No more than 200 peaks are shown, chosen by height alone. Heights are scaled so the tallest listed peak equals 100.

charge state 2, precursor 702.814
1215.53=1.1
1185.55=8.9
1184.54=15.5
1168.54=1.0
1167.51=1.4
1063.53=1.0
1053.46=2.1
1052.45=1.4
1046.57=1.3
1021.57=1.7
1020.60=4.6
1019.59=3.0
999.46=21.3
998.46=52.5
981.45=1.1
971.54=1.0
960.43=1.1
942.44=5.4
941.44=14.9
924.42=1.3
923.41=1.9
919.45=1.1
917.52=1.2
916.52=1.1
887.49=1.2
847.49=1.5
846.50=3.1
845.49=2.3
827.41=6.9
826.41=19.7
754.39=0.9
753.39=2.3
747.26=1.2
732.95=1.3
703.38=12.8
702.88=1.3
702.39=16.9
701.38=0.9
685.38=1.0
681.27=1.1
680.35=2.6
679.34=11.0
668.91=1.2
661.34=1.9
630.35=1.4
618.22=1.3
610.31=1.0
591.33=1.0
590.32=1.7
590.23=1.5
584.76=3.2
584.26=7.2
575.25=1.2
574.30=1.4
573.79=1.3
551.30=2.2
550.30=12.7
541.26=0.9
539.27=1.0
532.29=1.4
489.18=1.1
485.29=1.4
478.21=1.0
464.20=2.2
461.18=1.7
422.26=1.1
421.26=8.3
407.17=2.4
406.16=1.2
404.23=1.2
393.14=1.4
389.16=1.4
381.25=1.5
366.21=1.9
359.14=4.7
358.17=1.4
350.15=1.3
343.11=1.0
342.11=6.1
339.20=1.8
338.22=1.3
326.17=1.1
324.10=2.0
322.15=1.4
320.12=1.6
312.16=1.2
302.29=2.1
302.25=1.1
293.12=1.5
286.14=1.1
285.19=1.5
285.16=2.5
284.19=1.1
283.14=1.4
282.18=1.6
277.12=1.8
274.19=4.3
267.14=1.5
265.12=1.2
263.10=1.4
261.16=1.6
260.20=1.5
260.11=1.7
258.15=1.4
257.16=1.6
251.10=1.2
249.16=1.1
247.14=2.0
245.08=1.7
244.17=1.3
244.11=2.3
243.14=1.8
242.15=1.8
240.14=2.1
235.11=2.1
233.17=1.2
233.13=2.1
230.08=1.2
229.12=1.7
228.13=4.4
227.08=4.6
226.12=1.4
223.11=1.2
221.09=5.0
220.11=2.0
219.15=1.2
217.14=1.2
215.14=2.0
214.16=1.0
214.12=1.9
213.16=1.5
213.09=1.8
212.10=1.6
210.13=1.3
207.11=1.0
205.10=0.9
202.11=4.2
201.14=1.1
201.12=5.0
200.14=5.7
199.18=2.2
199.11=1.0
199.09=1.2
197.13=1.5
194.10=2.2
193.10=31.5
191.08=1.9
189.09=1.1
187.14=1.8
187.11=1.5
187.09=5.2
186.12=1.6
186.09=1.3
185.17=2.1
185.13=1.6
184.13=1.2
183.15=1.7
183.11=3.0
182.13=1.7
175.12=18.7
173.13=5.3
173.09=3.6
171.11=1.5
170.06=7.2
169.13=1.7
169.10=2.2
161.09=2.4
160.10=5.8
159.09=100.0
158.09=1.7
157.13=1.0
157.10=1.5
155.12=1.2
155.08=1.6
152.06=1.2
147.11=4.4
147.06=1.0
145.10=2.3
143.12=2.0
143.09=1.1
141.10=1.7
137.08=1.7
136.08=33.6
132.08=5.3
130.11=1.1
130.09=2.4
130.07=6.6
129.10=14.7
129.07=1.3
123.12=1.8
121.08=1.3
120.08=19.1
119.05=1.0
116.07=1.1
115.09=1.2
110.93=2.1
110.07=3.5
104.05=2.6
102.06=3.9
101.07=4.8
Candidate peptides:
- GYWGDFEEFVR (confidence 99%)
Calculated monoisotopic mass: 1403.6146 Da; Bonds covered: 9 of 10; Protein match: Endonuclease (Esi_0020_0074, D8LHV3); Position in protein: 132-142; Residues whose order the peaks leave open: G1-Y2
Matched peaks: 102.06: imm. E; 120.08: imm. F; 121.08: imm. F 13C; 136.08: imm. Y; 137.08: imm. Y 13C; 158.09: y1-NH3; 159.09: imm. W; 160.10: imm. W 13C; 175.12: y1; 193.10: a2; 194.10: a2 13C; 219.15: int. FV-CO; 221.09: b2; 235.11: int. DF-CO; 244.11: int. WG; 247.14: int. FV; 257.16: y2-NH3; 263.10: int. DF; 274.19: y2; 277.12: int. FE; 320.12: int. GDF; 322.15: int. YW-CO; 350.15: int. YW; 359.14: int. WGD; 389.16: b3-H2O; 404.23: y3-NH3; 406.16: int. FEE; 407.17: b3; 421.26: y3; 422.26: y3 13C; 464.20: b4; 532.29: y4-H2O; 550.30: y4; 551.30: y4 13C; 584.26: y9-NH3²⁺; 584.76: y9-NH3²⁺ 13C; 661.34: y5-H2O; 679.34: y5; 680.35: y5 13C; 826.41: y6; 827.41: y6 13C; 941.44: y7; 942.44: y7 13C; 998.46: y8; 999.46: y8 13C; 1167.51: y9-NH3; 1184.54: y9; 1185.55: y9 13C

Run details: The sample was obtained from Ectocarpus siliculosus. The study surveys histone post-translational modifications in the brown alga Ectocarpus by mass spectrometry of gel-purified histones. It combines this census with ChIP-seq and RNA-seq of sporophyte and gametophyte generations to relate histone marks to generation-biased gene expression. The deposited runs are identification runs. Experimental condition: strain: Ec32; material: histones from isolated nuclei; extract: acid-extracted histones, SDS-PAGE gel band, protease digest. The proteins had been digested by trypsin. MS2 spectra: HCD, acquired on Q Exactive HF-X.